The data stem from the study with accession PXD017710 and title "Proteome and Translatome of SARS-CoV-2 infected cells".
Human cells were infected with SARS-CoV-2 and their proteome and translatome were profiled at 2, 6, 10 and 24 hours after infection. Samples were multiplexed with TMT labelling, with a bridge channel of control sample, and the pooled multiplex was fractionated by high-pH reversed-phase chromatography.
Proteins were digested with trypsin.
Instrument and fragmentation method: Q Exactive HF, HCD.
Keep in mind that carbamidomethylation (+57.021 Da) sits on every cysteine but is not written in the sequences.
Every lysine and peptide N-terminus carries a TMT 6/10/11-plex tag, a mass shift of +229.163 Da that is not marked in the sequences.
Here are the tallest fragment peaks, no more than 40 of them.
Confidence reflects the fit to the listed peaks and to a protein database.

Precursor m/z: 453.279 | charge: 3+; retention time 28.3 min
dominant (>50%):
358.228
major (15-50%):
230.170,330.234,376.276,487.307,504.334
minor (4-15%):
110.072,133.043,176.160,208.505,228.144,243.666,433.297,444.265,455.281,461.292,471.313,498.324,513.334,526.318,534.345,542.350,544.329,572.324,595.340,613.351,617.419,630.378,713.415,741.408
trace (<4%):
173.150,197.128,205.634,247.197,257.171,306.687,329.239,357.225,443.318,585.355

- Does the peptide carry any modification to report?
  No, none.

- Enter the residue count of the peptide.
  It contains 8 residues.

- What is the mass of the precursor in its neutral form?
  In daltons, 1356.815, from (m/z − 1.00728) × 3.

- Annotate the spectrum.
  y1 +K 376.276, y2 +Q 504.334, y3 +L 617.419, b1 +Q 358.228, b2 +P 455.281, b3 +A 526.318, b4 +S 613.351, b5 +Q 741.408, y2-NH3 487.307, b4-H2O 595.340, a1 330.234, a3 498.324, a4 585.355, a5 713.415, whole tag 230.170

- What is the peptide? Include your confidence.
  QPASQLQK
Posterior probability: 99%

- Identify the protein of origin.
  MICOS complex subunit MIC60 (IMMT, Q16891), residues 123 to 130.

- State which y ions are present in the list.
  y1, y2 and y3.

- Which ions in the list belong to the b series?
  b1, b2, b3, b4 and b5.